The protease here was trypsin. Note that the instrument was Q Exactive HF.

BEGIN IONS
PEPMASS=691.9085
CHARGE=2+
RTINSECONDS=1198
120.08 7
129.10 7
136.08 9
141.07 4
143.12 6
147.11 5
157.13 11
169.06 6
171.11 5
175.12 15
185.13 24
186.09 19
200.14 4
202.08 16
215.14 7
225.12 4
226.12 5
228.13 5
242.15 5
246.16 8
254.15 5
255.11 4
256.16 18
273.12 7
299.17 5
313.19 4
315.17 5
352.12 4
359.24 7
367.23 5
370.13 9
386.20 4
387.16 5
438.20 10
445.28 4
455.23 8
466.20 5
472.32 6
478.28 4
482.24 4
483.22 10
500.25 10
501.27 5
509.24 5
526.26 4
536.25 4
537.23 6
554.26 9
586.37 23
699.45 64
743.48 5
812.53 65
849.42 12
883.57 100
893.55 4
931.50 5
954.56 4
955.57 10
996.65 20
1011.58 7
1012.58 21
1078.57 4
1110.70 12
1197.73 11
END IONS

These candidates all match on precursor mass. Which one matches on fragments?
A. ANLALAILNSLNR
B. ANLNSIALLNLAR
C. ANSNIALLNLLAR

Best fit: C
Matched fragment ions of the b and y series: 4 for A, 10 for B and 15 for C.

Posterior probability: 99%
Fragment matches:
157.13	internal-IA-CO
169.06	b2-NH3
175.12	y1
185.13	internal-IA
186.09	b2
200.14	internal-NI-CO
202.08	internal-NS
228.13	internal-NI
246.16	y2
255.11	b3-H2O
273.12	b3
299.17	internal-NIA
315.17	internal-SNI
359.24	y3
370.13	b4-NH3
386.20	internal-SNIA
387.16	b4
472.32	y4
482.24	b5-H2O
483.22	b5-NH3
500.25	b5
554.26	b6-NH3
586.37	y5
699.45	y6
812.53	y7
883.57	y8
996.65	y9
1110.70	y10
1197.73	y11